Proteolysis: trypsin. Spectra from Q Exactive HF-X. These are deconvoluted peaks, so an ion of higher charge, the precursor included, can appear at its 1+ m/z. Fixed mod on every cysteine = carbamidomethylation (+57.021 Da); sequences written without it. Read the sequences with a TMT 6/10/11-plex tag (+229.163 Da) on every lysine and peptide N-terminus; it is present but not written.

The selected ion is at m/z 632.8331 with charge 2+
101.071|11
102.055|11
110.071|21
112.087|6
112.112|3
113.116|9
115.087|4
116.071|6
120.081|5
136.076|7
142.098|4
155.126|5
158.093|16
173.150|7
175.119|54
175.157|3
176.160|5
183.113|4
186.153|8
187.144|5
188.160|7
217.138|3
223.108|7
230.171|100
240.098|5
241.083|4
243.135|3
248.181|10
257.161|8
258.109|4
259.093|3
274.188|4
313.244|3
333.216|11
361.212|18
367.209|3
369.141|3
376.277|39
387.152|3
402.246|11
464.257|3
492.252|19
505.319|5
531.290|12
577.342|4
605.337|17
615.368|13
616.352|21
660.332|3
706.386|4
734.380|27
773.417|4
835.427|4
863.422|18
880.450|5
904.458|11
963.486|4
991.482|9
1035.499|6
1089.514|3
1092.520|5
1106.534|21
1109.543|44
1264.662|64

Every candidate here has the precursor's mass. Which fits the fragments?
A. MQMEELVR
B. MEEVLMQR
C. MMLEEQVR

It is C, MMLEEQVR.

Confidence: 99%
Ion assignments: 101.07 (Imm-Q) | 102.06 (Imm-E) | 112.09 (Imm-R-NH3) | 158.09 (y1-NH3) | 175.12 (y1) | 230.17 (tag ion) | 257.16 (y2-NH3) | 274.19 (y2) | 333.22 (a1) | 361.21 (b1) | 369.14 (EEQ-H2O internal) | 387.15 (EEQ internal) | 402.25 (y3) | 464.26 (a2) | 492.25 (b2) | 531.29 (y4) | 577.34 (a3) | 605.34 (b3) | 660.33 (y5) | 706.39 (a4) | 734.38 (b4) | 773.42 (y6) | 835.43 (a5) | 863.42 (b5) | 904.46 (y7) | 963.49 (a6) | 991.48 (b6) | 1264.66 (prec)